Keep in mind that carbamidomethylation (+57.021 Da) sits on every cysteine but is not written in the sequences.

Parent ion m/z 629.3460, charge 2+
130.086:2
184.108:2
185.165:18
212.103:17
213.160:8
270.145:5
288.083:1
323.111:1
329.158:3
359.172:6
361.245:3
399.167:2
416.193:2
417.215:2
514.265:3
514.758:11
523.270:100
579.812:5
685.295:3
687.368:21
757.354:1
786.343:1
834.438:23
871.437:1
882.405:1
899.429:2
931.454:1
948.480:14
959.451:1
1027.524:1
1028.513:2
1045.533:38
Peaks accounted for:
361.245 y_3 +TIK
687.368 y_7
834.438 y_8 +F
948.480 y_9 +N
1045.533 y_10 +P
523.270 y_10 2+
579.812 y_11 2+ +L
213.160 b_2 +VL
130.086 y_1-NH3
931.454 y_9-NH3
1027.524 y_10-H2O
1028.513 y_10-NH3
514.265 y_10-H2O 2+
514.758 y_10-NH3 2+
185.165 a_2
184.108 internal-PN-CO
212.103 internal-PN
359.172 internal-PNF
416.193 internal-PNFG
Suggested sequence: VLPNFGPGDTIK (prob. 0.99)
Chemical formula: C58H92N14O17
Intensity explained: 92%
Backbone bonds with an ion: 6 of 11
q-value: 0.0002
Protein: Large ribosomal subunit protein bL19 (rplS, Q3ZZA7)
Protein's organism: Dehalococcoides mccartyi
Measured neutral mass: 1256.677 Da
Order not shown by the fragments: G6-D9, T10-K12

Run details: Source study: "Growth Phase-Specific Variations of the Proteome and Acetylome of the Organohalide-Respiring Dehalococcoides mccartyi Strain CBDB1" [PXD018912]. organism=Dehalococcoides mccartyi CBDB1. Sample conditions: strain: CBDB1; material: cells; medium: carbonate-buffered synthetic medium with acetate, hydrogen and 1,2,3-trichlorobenzene. Enzyme used for proteolysis: trypsin.